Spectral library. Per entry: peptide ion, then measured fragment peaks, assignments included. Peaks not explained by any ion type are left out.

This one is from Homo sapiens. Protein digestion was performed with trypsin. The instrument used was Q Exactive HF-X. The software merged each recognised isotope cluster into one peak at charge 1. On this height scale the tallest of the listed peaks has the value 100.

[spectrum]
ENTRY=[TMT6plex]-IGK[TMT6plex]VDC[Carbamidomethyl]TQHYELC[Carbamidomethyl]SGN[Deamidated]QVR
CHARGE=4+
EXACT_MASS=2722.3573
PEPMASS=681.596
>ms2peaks
mz=101.071 int=6 = imm Q
mz=110.071 int=79 = imm H
mz=136.076 int=24 = imm Y
mz=175.119 int=23 = y1
mz=230.170 int=34 = intact tag
mz=273.135 int=5 = internal-HY-CO
mz=293.113 int=7 = internal-YE
mz=301.130 int=5 = internal-HY
mz=402.246 int=55 = y3
mz=517.273 int=5 = y4
mz=574.297 int=6 = y5
mz=661.326 int=18 = y6
mz=757.533 int=9 = b3
mz=821.357 int=24 = y7
mz=856.603 int=7 = b4
mz=934.443 int=20 = y8
mz=971.630 int=39 = b5
mz=1063.484 int=21 = y9
mz=1131.661 int=18 = b6
mz=1204.713 int=13 = a7
mz=1214.697 int=10 = b7-H2O
mz=1226.547 int=15 = y10
mz=1232.708 int=33 = b7
mz=1332.772 int=41 = a8
mz=1342.760 int=8 = b8-H2O
mz=1360.767 int=100 = b8
mz=1469.831 int=31 = a9
mz=1497.825 int=42 = b9
mz=1632.894 int=13 = a10
mz=1660.890 int=13 = b10
mz=1789.931 int=34 = b11
How sure: confident

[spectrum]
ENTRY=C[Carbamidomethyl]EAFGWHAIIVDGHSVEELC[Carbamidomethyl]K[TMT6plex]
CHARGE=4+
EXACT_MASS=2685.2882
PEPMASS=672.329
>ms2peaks
mz=102.055 int=8 = imm E
mz=110.071 int=100 = imm H
mz=120.081 int=32 = imm F
mz=133.043 int=31 = a1
mz=159.092 int=17 = imm W
mz=167.093 int=6 = internal-GH-CO
mz=195.088 int=8 = internal-GH
mz=209.103 int=12 = internal-HA
mz=230.170 int=48 = intact tag
mz=262.086 int=46 = a2
mz=264.109 int=5 = internal-GHS-H2O
mz=282.120 int=7 = internal-GHS
mz=290.080 int=38 = b2
mz=322.188 int=5 = internal-HAI
mz=361.118 int=22 = b3
mz=376.276 int=44 = y1
mz=381.167 int=6 = internal-GWH
mz=381.188 int=5 = internal-GHSV
mz=452.204 int=7 = internal-GWHA
mz=536.307 int=57 = y2
mz=649.393 int=25 = y3
mz=778.434 int=24 = y4
mz=860.351 int=5 = a7
mz=888.345 int=12 = b7
mz=889.464 int=5 = y5-H2O
mz=907.476 int=32 = y5
mz=959.382 int=8 = b8
mz=1006.545 int=14 = y6
mz=1093.577 int=24 = y7
mz=1402.684 int=5 = y10
mz=1501.757 int=5 = y11
How sure: confident

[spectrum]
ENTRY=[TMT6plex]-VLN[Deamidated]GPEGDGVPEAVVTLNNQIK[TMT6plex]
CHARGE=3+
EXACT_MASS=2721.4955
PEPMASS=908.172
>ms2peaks
mz=197.129 int=7 = internal-VP
mz=199.108 int=17 = internal-PE-CO
mz=215.139 int=7 = internal-TL
mz=227.103 int=62 = internal-PE
mz=230.170 int=67 = intact tag
mz=298.140 int=93 = internal-PEA
mz=326.171 int=12 = internal-VPE
mz=329.238 int=15 = b1
mz=376.276 int=100 = y1
mz=397.208 int=30 = internal-VPEA
mz=442.323 int=27 = b2
mz=489.360 int=54 = y2
mz=496.276 int=8 = internal-PEAVV
mz=557.350 int=99 = b3
mz=614.372 int=27 = b4
mz=617.419 int=14 = y3
mz=731.461 int=19 = y4
mz=828.479 int=8 = y5-NH3
mz=840.467 int=13 = b6
mz=845.505 int=40 = y5
mz=958.588 int=16 = y6
mz=1012.515 int=16 = b8
mz=1059.636 int=31 = y7
mz=1069.536 int=62 = b9
mz=1140.609 int=26 = a10
mz=1158.706 int=18 = y8
mz=1168.605 int=91 = b10
mz=1554.904 int=8 = y12
How sure: confident

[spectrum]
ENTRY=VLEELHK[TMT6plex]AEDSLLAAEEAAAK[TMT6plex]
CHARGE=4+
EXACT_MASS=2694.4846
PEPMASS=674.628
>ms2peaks
mz=102.055 int=35 = imm E
mz=110.071 int=74 = imm H
mz=230.170 int=87 = intact tag
mz=330.130 int=8 = internal-AEE
mz=376.276 int=100 = y1
mz=447.313 int=87 = y2
mz=518.350 int=73 = y3
mz=589.388 int=36 = y4
mz=718.431 int=11 = y5
mz=1078.647 int=14 = b7
mz=1278.725 int=11 = b9
mz=1393.753 int=26 = b10
mz=1462.775 int=30 = b11-H2O
mz=1480.785 int=48 = b11
mz=1565.876 int=30 = a12
mz=1575.858 int=43 = b12-H2O
mz=1593.870 int=50 = b12
mz=1706.956 int=49 = b13
mz=1777.992 int=38 = b14
mz=1849.026 int=9 = b15
How sure: confident